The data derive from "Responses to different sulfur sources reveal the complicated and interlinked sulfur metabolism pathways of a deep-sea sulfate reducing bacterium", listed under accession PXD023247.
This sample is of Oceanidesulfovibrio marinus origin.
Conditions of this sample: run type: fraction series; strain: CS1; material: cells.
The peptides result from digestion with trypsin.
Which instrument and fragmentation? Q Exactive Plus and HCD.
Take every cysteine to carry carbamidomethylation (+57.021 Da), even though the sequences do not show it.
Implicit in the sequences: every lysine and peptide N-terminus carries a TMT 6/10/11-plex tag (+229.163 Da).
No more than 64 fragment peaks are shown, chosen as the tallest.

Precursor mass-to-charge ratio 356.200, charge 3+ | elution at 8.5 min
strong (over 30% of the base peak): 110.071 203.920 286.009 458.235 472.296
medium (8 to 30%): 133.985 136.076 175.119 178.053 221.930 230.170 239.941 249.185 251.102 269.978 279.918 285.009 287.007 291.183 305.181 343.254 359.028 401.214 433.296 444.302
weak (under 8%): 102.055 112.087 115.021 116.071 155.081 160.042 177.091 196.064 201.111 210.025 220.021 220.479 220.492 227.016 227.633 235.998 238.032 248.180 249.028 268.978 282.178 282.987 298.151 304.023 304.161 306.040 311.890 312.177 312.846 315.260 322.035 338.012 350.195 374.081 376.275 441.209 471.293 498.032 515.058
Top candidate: LEHGPER
How sure: almost certain, 99%
Modified residues: only the fixed ones | Theoretical neutral mass: 1065.5770 Da | Backbone bonds with an ion: 6 of 6 | Protein: tRNA-specific 2-thiouridylase MnmA (mnmA, A0ABX6NMF9) | Protein positions: 170-176 | Species: Oceanidesulfovibrio marinus | Neutral mass: 1065.578 Da
Fragment matches: {"175.119": "y(1)", "304.161": "y(2)", "401.214": "y(3)", "201.111": "y(3)^2", "458.235": "y(4)", "298.151": "y(5)^2", "343.254": "b(1)", "472.296": "b(2)", "305.181": "b(3)^2", "441.209": "y(4)-NH3", "315.260": "a(1)", "444.302": "a(2)", "350.195": "prec-H2O^3", "155.081": "int. GP", "102.055": "E immonium", "110.071": "H immonium", "112.087": "R-NH3 immonium", "230.170": "intact tag"}